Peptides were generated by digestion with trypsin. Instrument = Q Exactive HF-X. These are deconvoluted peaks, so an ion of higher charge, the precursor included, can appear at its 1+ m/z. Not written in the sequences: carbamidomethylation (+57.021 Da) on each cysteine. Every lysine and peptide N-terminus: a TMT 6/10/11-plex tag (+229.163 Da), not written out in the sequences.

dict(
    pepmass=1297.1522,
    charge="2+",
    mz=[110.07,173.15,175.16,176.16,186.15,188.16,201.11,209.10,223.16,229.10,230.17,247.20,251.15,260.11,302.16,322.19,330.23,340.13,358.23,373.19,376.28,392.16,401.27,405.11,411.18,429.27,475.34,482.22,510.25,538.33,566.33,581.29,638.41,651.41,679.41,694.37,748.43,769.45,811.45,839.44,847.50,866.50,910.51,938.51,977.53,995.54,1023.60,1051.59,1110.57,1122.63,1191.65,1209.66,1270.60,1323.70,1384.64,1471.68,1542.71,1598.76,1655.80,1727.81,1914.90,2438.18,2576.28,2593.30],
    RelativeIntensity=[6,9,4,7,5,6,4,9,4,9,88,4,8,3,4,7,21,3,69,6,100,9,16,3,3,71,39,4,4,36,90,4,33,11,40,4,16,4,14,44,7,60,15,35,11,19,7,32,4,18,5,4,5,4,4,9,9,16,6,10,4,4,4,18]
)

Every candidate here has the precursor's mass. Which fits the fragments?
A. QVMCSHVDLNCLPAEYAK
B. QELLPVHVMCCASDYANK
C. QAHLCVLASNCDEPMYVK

Option C: QAHLCVLASNCDEPMYVK. For the b and y ions, the match counts are 2 for A, 3 for B and 25 for C.

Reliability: very high, 99%
Fragment matches: immonium H = 110.07; internal PM-CO = 201.11; internal AH = 209.10; internal HL-CO = 223.16; internal PM = 229.10; cleaved tag = 230.17; internal HL = 251.15; internal CV = 260.11; internal AHL = 322.19; a1 = 330.23; b1 = 358.23; internal LCV = 373.19; y1 = 376.28; internal PMY = 392.16; a2 = 401.27; internal CDE = 405.11; internal HLC = 411.18; b2 = 429.27; y2 = 475.34; internal AHLC = 482.22; internal HLCV = 510.25; a3 = 538.33; b3 = 566.33; y3 = 638.41; a4 = 651.41; b4 = 679.41; y4 = 769.45; a5 = 811.45; b5 = 839.44; y5 = 866.50; a6 = 910.51; b6 = 938.51; y6-H2O = 977.53; y6 = 995.54; a7 = 1023.60; b7 = 1051.59; y7 = 1110.57; b8 = 1122.63; b9-H2O = 1191.65; b9 = 1209.66; y8 = 1270.60; b10 = 1323.70; y9 = 1384.64; y10 = 1471.68; y11 = 1542.71; b12 = 1598.76; y12 = 1655.80; b13 = 1727.81; y14 = 1914.90; prec = 2593.30